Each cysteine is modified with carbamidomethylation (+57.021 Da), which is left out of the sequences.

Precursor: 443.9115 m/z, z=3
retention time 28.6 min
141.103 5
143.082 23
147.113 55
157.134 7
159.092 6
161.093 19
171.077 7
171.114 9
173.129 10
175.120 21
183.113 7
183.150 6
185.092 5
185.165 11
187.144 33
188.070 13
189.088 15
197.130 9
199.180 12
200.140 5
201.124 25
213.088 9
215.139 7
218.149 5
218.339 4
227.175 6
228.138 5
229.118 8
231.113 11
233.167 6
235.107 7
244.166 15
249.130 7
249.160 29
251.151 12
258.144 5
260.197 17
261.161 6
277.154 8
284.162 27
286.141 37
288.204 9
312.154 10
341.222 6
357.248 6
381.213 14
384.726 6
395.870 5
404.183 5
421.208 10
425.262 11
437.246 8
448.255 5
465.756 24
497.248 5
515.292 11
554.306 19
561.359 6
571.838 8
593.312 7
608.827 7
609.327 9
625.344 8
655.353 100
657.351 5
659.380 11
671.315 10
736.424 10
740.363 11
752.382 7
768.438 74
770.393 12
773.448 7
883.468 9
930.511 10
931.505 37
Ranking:
- IGDLYITEHLR (confidence 0.99)
Calculated mass: 1328.7089 Da | Error: +2.9 ppm | Backbone bonds with an ion: 10 of 10 | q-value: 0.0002 | Measured neutral mass: 1328.713 Da | Residues whose order the peaks leave open: none
What each peak is: 171.11 [b2], 175.12 [y1], 258.14 [a3], 286.14 [b3], 288.20 [y2], 381.21 [b4-H2O], 384.73 [y6++], 425.26 [y3], 554.31 [y4], 608.83 [y10++], 609.33 [y10++ M+1], 655.35 [y5], 657.35 [b6-H2O], 768.44 [y6], 931.51 [y7]

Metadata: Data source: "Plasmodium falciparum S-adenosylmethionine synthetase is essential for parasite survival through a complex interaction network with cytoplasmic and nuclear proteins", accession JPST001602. Sample details: organism: Plasmodium falciparum; strain: NF54; extract: streptavidin pull-down of biotinylated proteins; method: nanoLC-MS/MS Orbitrap Exploris 480 DDA positive mode. Protein cleavage by trypsin. These are HCD spectra.